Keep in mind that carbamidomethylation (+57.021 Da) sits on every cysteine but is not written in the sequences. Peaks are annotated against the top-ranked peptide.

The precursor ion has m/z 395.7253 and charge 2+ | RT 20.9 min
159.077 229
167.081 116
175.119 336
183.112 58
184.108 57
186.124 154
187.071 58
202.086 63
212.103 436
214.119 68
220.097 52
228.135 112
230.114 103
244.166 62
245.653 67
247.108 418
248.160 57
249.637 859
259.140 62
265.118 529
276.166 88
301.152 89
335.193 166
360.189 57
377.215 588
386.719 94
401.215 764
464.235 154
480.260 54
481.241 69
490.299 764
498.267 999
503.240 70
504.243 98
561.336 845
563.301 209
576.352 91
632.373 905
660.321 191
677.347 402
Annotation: y1 +R at 175.119 | y2 +T at 276.166 | y3 +T at 377.215 | y4 +L at 490.299 | y4++ at 245.653 | y5 +A at 561.336 | y6 +A at 632.373 | b2 +GT at 159.077 | b3 +A at 230.114 | b4 +A at 301.152 | y2-NH3 at 259.140 | y3-NH3 at 360.189 | b3-H2O at 212.103 | p-H2O++ at 386.719
Plausible peptides:
1) GTAALTTR (0.99)
Modified residues: none; Matched intensity: 44%; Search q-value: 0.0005; Neutral mass: 789.436 Da; Cleavage: one end was not made by the enzyme

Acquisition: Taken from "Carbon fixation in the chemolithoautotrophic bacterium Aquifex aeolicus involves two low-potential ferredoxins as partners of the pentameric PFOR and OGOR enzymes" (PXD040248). The sample was sourced from Aquifex aeolicus. Sample conditions: strain: VF5; material: cells; medium: SME mineral medium with thiosulfate under H2/CO2; time: late exponential phase; extract: total protein extract (5% SDS), S-Trap digestion. The sample was digested using trypsin. The instrument was Q Exactive, and the fragmentation method was HCD.